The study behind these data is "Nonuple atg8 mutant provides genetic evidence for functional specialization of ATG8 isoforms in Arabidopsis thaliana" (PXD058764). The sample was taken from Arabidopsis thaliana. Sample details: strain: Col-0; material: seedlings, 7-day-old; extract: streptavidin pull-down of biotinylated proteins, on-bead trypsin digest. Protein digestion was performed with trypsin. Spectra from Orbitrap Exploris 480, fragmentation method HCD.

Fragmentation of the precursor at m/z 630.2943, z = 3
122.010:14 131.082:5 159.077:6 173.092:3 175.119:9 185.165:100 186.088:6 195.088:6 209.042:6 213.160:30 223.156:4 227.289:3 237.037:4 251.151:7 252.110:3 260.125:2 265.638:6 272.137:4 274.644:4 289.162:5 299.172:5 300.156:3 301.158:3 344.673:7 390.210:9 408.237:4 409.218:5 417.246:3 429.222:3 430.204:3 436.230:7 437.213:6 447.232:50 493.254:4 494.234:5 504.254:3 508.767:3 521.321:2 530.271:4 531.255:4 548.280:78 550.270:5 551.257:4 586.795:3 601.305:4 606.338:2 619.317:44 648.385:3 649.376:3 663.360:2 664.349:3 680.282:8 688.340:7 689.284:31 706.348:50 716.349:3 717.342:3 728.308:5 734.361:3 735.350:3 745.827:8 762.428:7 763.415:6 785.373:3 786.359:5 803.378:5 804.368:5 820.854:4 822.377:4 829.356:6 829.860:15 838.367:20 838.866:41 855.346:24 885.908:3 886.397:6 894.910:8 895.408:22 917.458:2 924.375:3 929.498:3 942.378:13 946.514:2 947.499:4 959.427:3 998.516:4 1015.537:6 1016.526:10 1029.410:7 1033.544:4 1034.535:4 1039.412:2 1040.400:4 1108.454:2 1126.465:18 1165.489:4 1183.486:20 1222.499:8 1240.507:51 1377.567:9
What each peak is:
175.119  y1
289.162  y2
390.210  y3
447.232  y4
548.280  y5
274.644  y5^2+
619.317  y6
706.348  y7
855.346  y8
942.378  y9
1029.410  y10
1126.465  y11
1183.486  y12
1240.507  y13
1377.567  y14
689.284  y14^2+
745.827  y15^2+
838.367  y17^2+
894.910  y18^2+
213.160  b2
648.385  b6
762.428  b8
946.514  b10
1033.544  b11
272.137  y2-NH3
429.222  y4-H2O
430.204  y4-NH3
530.271  y5-H2O
531.255  y5-NH3
265.638  y5-H2O^2+
601.305  y6-H2O
301.158  y6-H2O^2+
688.340  y7-H2O
344.673  y7-H2O^2+
924.375  y9-H2O
1108.454  y11-H2O
1222.499  y13-H2O
680.282  y14-H2O^2+
829.356  y17-H2O^2+
829.860  y17-NH3^2+
885.908  y18-H2O^2+
886.397  y18-NH3^2+
1015.537  b11-H2O
1016.526  b11-NH3
508.767  b11-NH3^2+
185.165  a2
131.082  SA-CO internal
159.077  SA internal
173.092  AT internal
186.088  GQ internal
195.088  HG internal
209.042  SC(+45.99)-CO internal
223.156  LH-CO internal
237.037  SC(+45.99) internal
251.151  LH internal
252.110  HGG internal
260.125  SAT internal
299.172  LGQ internal
436.230  GQLH internal
838.866  y17^2+ isotope
895.408  y18^2+ isotope
Putative IDs:
- VLGQLHGGPSSC(+45.99)SATGTNR with an M+1 precursor, 70%
- VLGQ(+0.98)LHGGPSSC(+45.99)SATGTNR, 20%